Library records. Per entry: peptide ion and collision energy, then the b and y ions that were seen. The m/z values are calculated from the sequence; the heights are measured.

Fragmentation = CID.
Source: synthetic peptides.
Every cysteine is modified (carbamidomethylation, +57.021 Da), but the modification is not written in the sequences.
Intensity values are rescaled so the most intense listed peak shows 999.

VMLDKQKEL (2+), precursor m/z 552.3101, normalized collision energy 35
231.116 238 b(2)
259.153 2 y(4) 2+
261.145 39 y(2)
323.200 21 y(5) 2+
344.200 42 b(3)
358.194 3 b(6) 2+
380.714 19 y(6) 2+
389.239 63 y(3)
422.241 70 b(7) 2+
437.256 524 y(7) 2+
459.227 105 b(4)
486.763 999 b(8) 2+
502.776 376 y(8) 2+
517.298 58 y(4)
587.322 49 b(5)
645.393 171 y(5)
715.381 108 b(6)
760.420 261 y(6)
843.476 242 b(7)
873.504 586 y(7)
972.518 15 b(8)
1004.544 30 y(8)

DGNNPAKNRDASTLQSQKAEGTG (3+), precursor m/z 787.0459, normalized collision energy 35
234.108 10 y(3)
287.099 27 b(3)
349.167 16 b(7) 2+
363.151 23 y(4)
389.190 29 y(8) 2+
401.142 111 b(4)
406.188 2 b(8) 2+
434.188 53 y(5)
453.220 12 y(9) 2+
484.239 130 b(9) 2+
498.194 29 b(5)
509.762 27 y(10) 2+
541.752 338 b(10) 2+
560.286 33 y(11) 2+
562.283 151 y(6)
569.231 94 b(6)
577.271 72 b(11) 2+
603.802 28 y(12) 2+
620.787 102 b(12) 2+
639.320 30 y(13) 2+
671.311 196 b(13) 2+
690.342 144 y(7)
696.834 38 y(14) 2+
697.326 106 b(7)
727.853 149 b(14) 2+
777.374 227 y(8)
791.882 276 b(15) 2+
811.369 30 b(8)
831.906 235 y(16) 2+
835.398 119 b(16) 2+
895.953 149 y(17) 2+
899.427 710 b(17) 2+
905.432 225 y(9)
931.472 107 y(18) 2+
963.475 613 b(18) 2+
967.470 31 b(9)
979.998 999 y(19) 2+
998.993 324 b(19) 2+
1018.516 124 y(10)
1037.020 62 y(20) 2+
1063.515 317 b(20) 2+
1082.497 65 b(10)
1092.025 123 b(21) 2+
1119.564 64 y(11)
1122.552 3 y(22) 2+
1142.549 9 b(22) 2+
1153.534 27 b(11)
1206.596 54 y(12)
1240.567 19 b(12)
1277.633 135 y(13)
1341.614 10 b(13)
1392.660 13 y(14)
1454.698 22 b(14)
1548.761 3 y(15)
1582.757 7 b(15)
1662.804 1 y(16)
1669.789 2 b(16)
1790.899 1 y(17)
1797.847 2 b(17)
1925.942 1 b(18)

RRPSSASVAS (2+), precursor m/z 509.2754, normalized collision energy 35
177.087 6 y(2)
313.210 83 b(2)
328.185 60 b(6) 2+
363.187 11 y(4)
371.701 164 b(7) 2+
410.262 36 b(3)
421.236 368 b(8) 2+
431.225 287 y(9) 2+
434.225 70 y(5)
456.754 999 b(9) 2+
497.294 452 b(4)
521.257 50 y(6)
608.289 6 y(7)
655.363 106 b(6)
705.341 272 y(8)
742.395 13 b(7)
841.464 55 b(8)
861.442 34 y(9)
912.501 28 b(9)

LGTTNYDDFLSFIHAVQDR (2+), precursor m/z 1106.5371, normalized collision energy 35
373.208 7 b(4)
418.204 137 y(3)
487.251 24 b(5)
517.273 181 y(4)
588.310 375 y(5)
593.322 13 y(10) 2+
650.314 35 b(6)
666.857 28 y(11) 2+
724.370 35 y(12) 2+
725.369 999 y(6)
765.341 112 b(7)
781.884 18 y(13) 2+
838.453 474 y(7)
848.404 12 b(15) 2+
863.415 101 y(14) 2+
880.368 171 b(8)
920.437 118 y(15) 2+
961.968 20 b(17) 2+
970.961 162 y(16) 2+
985.521 392 y(8)
1019.481 19 b(18) 2+
1021.484 168 y(17) 2+
1027.437 66 b(9)
1049.995 128 y(18) 2+
1072.553 939 y(9)
1140.521 60 b(10)
1185.637 366 y(10)
1227.553 46 b(11)
1332.706 600 y(11)
1374.621 46 b(12)
1447.733 425 y(12)
1487.705 76 b(13)
1562.760 239 y(13)
1624.764 239 b(14)
1695.801 146 b(15)
1725.823 95 y(14)
1794.870 125 b(16)
1839.866 30 y(15)
1922.928 23 b(17)
1940.914 1 y(16)

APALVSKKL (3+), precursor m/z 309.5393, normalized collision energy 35
132.102 3 y(1)
169.097 41 b(2)
194.650 1 y(3) 2+
238.166 4 y(4) 2+
240.134 1 b(3)
260.197 4 y(2)
287.700 5 y(5) 2+
334.211 1 b(7) 2+
344.242 8 y(6) 2+
353.218 10 b(4)
379.760 322 y(7) 2+
388.292 2 y(3)
398.258 8 b(8) 2+
428.287 999 y(8) 2+
452.287 2 b(5)
475.324 12 y(4)
539.319 1 b(6)
574.392 9 y(5)
667.414 1 b(7)
687.476 2 y(6)
758.513 1 y(7)

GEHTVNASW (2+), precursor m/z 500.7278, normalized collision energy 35
187.071 14 b(2)
205.097 503 y(1)
213.093 1 b(4) 2+
292.129 332 y(2)
324.130 15 b(3)
355.167 6 b(7) 2+
363.166 46 y(3)
398.683 84 b(8) 2+
407.696 5 y(7) 2+
425.178 20 b(4)
472.217 5 y(8) 2+
477.209 101 y(4)
524.246 57 b(5)
576.278 6 y(5)
638.289 95 b(6)
677.325 11 y(6)
709.326 390 b(7)
796.358 999 b(8)
814.384 13 y(7)

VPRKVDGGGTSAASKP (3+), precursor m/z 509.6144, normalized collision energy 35
197.128 4 b(2)
201.621 1 y(4) 2+
237.140 2 y(5) 2+
241.166 4 b(4) 2+
244.166 14 y(2)
290.700 14 b(5) 2+
331.179 7 y(7) 2+
331.198 7 y(3)
348.214 540 b(6) 2+
353.230 6 b(3)
376.724 5 b(7) 2+
388.201 6 y(9) 2+
402.235 20 y(4)
405.235 5 b(8) 2+
416.712 5 y(10) 2+
433.746 14 b(9) 2+
473.272 28 y(5)
474.225 29 y(11) 2+
481.325 52 b(4)
484.270 45 b(10) 2+
523.759 1 y(12) 2+
527.786 24 b(11) 2+
560.304 17 y(6)
563.304 48 b(12) 2+
580.393 65 b(5)
598.823 221 b(13) 2+
642.339 712 b(14) 2+
661.352 12 y(7)
695.420 63 b(6)
706.386 999 b(15) 2+
714.384 9 y(15) 2+
718.373 20 y(8)
752.441 1 b(7)
775.394 17 y(9)
809.463 3 b(8)
832.416 239 y(10)
866.484 3 b(9)
947.443 5 y(11)
967.532 2 b(10)
1054.564 2 b(11)
1125.601 4 b(12)
1196.638 3 b(13)
1283.670 2 b(14)

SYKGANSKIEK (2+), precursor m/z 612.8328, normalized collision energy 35
251.103 18 b(2)
276.155 46 y(2)
311.153 2 b(6) 2+
379.198 24 b(3)
389.239 56 y(3)
395.227 2 y(7) 2+
423.738 25 y(8) 2+
436.219 43 b(4)
475.259 19 b(9) 2+
487.785 766 y(9) 2+
507.256 57 b(5)
517.334 31 y(4)
539.780 99 b(10) 2+
569.317 95 y(10) 2+
604.366 514 y(5)
621.299 19 b(6)
708.331 17 b(7)
718.409 130 y(6)
789.446 97 y(7)
836.426 85 b(8)
846.468 999 y(8)
949.510 115 b(9)
974.563 137 y(9)
1078.553 168 b(10)

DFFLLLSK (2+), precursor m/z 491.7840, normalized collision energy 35
147.113 11 y(1)
234.145 102 y(2)
263.103 285 b(2)
287.202 2 y(5) 2+
347.229 135 y(3)
360.736 31 y(6) 2+
410.171 140 b(3)
434.271 37 y(7) 2+
460.313 218 y(4)
523.255 82 b(4)
573.397 320 y(5)
636.339 97 b(5)
720.465 999 y(6)
749.423 112 b(6)
836.455 36 b(7)
867.534 6 y(7)

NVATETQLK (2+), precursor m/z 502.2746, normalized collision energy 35
147.113 4 y(1)
214.119 280 b(2)
245.155 1 y(4) 2+
260.197 12 y(2)
285.156 99 b(3)
360.200 1 y(6) 2+
386.203 43 b(4)
388.255 14 y(3)
395.719 17 y(7) 2+
445.253 17 y(8) 2+
489.303 37 y(4)
515.246 9 b(5)
616.294 9 b(6)
618.346 60 y(5)
719.393 222 y(6)
744.352 11 b(7)
790.430 999 y(7)
857.436 23 b(8)
889.499 2 y(8)